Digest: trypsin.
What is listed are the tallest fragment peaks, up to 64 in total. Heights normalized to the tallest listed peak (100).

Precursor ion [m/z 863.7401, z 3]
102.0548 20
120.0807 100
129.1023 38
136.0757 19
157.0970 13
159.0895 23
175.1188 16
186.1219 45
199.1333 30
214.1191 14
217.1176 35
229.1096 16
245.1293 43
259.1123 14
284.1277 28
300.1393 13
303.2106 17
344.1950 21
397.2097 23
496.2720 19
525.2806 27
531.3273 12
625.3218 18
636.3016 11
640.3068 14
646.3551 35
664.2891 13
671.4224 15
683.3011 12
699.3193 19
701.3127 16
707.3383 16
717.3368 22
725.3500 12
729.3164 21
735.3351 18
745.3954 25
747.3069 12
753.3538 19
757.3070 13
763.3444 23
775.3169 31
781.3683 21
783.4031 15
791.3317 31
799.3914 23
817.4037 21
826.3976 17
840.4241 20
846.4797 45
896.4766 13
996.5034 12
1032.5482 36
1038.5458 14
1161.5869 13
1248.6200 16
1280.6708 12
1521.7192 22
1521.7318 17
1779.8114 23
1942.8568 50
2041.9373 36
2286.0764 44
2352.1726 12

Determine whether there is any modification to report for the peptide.
No modifications to list.

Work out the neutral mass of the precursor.
Result 2588.198 Da; calc: (m/z − 1.00728) × 3.

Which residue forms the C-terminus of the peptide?
That is arginine (R).

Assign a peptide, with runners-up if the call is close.
GVFPFVYEEGTDSEWTVDVEKR
ID confidence: 0.99

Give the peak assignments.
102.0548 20 imm E
120.0807 100 imm F
129.1023 38 a2
136.0757 19 imm Y
157.0970 13 b2
159.0895 23 imm W
175.1188 16 y1
186.1219 45 ?
199.1333 30 ?
214.1191 14 ?
217.1176 35 ?
229.1096 16 ?
245.1293 43 ?
259.1123 14 ?
284.1277 28 ?
300.1393 13 ?
303.2106 17 y2
344.1950 21 int. VFP
397.2097 23 ?
496.2720 19 ?
525.2806 27 ?
531.3273 12 y4
625.3218 18 ?
636.3016 11 int. PFVYE
640.3068 14 ?
646.3551 35 y5
664.2891 13 ?
671.4224 15 ?
683.3011 12 ?
699.3193 19 ?
701.3127 16 ?
707.3383 16 ?
717.3368 22 ?
725.3500 12 ?
729.3164 21 ?
735.3351 18 ?
745.3954 25 ?
747.3069 12 ?
753.3538 19 ?
757.3070 13 ?
763.3444 23 ?
775.3169 31 ?
781.3683 21 ?
783.4031 15 ?
791.3317 31 ?
799.3914 23 ?
817.4037 21 ?
826.3976 17 ?
840.4241 20 ?
846.4797 45 y7
896.4766 13 ?
996.5034 12 ?
1032.5482 36 y8
1038.5458 14 ?
1161.5869 13 y9
1248.6200 16 y10
1280.6708 12 ?
1521.7192 22 y13
1521.7318 17 ?
1779.8114 23 y15
1942.8568 50 y16
2041.9373 36 y17
2286.0764 44 y19
2352.1726 12 ?

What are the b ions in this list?
b2.